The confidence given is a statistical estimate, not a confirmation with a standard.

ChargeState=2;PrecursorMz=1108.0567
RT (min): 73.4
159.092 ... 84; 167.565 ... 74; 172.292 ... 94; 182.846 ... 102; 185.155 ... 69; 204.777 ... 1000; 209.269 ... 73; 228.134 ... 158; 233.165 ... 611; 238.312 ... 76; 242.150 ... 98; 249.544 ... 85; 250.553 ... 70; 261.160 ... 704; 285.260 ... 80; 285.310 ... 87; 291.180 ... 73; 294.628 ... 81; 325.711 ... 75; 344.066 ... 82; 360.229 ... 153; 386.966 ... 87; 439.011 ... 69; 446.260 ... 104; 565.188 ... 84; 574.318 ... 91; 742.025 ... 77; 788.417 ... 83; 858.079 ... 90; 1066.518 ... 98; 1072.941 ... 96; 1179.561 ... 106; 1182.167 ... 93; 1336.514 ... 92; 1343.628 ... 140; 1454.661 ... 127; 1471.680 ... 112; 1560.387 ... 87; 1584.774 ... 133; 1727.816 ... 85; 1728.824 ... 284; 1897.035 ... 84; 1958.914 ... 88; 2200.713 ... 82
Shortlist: {"LFVQGSIQYNNYVDQEGIK": "probable"}
Calculated mass: 2214.0957 Da
Precursor error: +1.4 ppm
Matched intensity: 31%
Bond coverage: 7 of 18
Residues whose order the peaks leave open: L1-F2, G5-Y9, N10-Y12, V13-D14, E16-K19
Ion assignments: a2 at 233.165, b2 at 261.160, b3 at 360.229, y4 at 446.260, y5 at 574.318, y7 at 788.417, y10 at 1179.561, y15 at 1727.816

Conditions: Proteins were subjected to digestion with trypsin. Instrument = Q Exactive.